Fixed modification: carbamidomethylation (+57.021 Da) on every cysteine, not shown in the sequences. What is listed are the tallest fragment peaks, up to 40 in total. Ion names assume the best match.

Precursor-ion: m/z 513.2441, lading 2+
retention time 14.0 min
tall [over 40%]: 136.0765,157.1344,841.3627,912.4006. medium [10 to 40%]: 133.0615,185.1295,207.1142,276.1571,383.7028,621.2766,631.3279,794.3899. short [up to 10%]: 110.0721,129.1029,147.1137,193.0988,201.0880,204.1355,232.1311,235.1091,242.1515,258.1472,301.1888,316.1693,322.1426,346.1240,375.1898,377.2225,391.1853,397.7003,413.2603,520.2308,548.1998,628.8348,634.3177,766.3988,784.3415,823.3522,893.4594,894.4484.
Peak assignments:
147.11	y1 +K
276.16	y2 +E
391.19	y3 +D
520.23	y4 +E
621.28	y5 +T
784.34	y6 +Y
841.36	y7 +G
912.40	y8 +A
185.13	b2 +IA
242.15	b3 +G
129.10	y1-H2O
258.15	y2-H2O
823.35	y7-H2O
157.13	a2
322.14	internal GYT
346.12	internal TED
136.08	imm(Y)
Best match: IAGYTEDEK (99%)
Mods: none | Calculated mass: 1024.4713 Da | Precursor error: +2.3 ppm | Cleavages seen: 8 of 8 | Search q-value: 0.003 | Measured neutral mass: 1024.474 Da

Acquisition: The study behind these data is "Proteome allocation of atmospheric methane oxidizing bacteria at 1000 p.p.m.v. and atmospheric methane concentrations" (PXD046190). Species in the dataset: Methylocystis rosea SV97 and Methylocapsa palsarum. The study asks how atmospheric methane-oxidizing bacteria adjust their proteome to grow on air. Filter cultures of three strains (Methylocapsa gorgona MG08, Methylocystis rosea SV97, Methylocapsa palsarum NE2) were grown on air (~1.9 p.p.m.v. CH4) for seven months or on ~1000 p.p.m.v. CH4 in air for two weeks. Their proteomes were compared by label-free LC-MS/MS. Recorded for this sample: strain: MG08; material: cells from filter culture. Protein cleavage by trypsin. Fragmentation was carried out by HCD, with Orbitrap Exploris 480 as the instrument.